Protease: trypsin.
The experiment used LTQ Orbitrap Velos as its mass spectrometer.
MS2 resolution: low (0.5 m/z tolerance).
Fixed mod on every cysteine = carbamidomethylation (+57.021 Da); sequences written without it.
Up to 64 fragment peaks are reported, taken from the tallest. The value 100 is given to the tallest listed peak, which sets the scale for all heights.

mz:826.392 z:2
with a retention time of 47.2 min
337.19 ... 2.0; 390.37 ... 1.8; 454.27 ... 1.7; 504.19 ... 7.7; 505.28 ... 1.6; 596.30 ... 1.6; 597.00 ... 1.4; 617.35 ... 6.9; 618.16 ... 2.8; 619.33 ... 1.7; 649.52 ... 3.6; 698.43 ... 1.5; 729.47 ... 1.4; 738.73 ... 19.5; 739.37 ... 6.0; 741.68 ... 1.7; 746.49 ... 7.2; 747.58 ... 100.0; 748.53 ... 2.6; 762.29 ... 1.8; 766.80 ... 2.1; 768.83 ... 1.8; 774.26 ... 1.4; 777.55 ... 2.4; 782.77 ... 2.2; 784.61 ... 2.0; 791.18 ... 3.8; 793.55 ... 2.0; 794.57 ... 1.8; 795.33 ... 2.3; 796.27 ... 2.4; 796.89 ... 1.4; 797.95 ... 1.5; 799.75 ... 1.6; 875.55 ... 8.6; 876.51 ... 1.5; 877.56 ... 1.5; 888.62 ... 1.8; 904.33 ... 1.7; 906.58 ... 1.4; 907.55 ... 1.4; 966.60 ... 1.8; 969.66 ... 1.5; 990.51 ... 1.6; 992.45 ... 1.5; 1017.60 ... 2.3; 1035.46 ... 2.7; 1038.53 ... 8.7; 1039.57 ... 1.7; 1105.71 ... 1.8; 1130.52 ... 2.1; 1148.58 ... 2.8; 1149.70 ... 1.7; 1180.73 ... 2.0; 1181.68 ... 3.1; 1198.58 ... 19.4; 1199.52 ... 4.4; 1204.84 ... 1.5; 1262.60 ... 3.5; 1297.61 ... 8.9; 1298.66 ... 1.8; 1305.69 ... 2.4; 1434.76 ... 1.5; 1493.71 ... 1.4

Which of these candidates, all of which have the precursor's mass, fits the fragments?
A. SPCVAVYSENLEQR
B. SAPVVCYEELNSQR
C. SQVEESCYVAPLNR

Final answer: B, SAPVVCYEELNSQR. b and y ions with a match: 4 for A, 19 for B and 2 for C.

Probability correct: 99%
Peak assignments:
mz,ion
504.19,y4
505.28,y4 isotope
617.35,y5
618.16,y5 isotope
649.52,y10++
738.73,y12-H2O++
746.49,y6
747.58,y12++
777.55,b7
875.55,y7
876.51,y7 isotope
1017.60,b9-H2O
1035.46,b9
1038.53,y8
1039.57,y8 isotope
1130.52,b10-H2O
1148.58,b10
1149.70,b10 isotope
1198.58,y9
1199.52,y9 isotope
1262.60,b11
1297.61,y10
1298.66,y10 isotope